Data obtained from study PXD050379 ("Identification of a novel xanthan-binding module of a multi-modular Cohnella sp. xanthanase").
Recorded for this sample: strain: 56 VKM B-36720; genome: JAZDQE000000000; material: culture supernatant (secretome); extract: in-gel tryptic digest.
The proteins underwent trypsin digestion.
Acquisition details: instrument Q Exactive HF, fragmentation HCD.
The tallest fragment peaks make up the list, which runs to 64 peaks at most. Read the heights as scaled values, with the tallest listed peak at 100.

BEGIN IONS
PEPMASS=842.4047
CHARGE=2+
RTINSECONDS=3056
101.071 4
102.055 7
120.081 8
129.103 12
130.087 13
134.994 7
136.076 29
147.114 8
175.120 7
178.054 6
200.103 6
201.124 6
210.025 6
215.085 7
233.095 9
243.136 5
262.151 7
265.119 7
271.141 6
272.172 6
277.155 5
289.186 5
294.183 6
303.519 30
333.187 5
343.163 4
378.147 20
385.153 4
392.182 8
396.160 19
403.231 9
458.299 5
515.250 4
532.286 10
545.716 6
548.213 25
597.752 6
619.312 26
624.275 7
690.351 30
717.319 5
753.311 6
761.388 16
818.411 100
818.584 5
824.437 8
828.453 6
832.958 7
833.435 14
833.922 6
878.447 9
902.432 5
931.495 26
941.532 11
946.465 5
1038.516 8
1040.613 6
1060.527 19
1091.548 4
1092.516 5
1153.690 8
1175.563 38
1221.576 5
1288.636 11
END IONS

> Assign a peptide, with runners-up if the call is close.
1) MTYLDEIGAASGAAASR | 0.99

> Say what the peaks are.
102.055 is E immonium, 136.076 is Y immonium, 175.120 is y1, 200.103 is int. GAA, 215.085 is b2-H2O, 233.095 is b2, 243.136 is int. EI, 262.151 is y2, 265.119 is int. TY, 271.141 is int. GAAA, 277.155 is int. YL, 333.187 is y3, 378.147 is b3-H2O, 392.182 is int. YLD, 396.160 is b3, 515.250 is y6-NH3, 532.286 is y6, 619.312 is y7, 624.275 is b5, 690.351 is y8, 753.311 is b6, 761.388 is y9, 818.411 is y10, 931.495 is y11, 1060.527 is y12, 1175.563 is y13, 1288.636 is y14

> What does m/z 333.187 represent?
The peak at m/z 333.187 is y3: the last 3 residues (ASR), charge 1+.

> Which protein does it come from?
LuxR family two component transcriptional regulator (DFP98_107118, A0A3D9KD00, Cohnella phaseoli), residues 148 to 164; number of other genes with the same peptide: 1.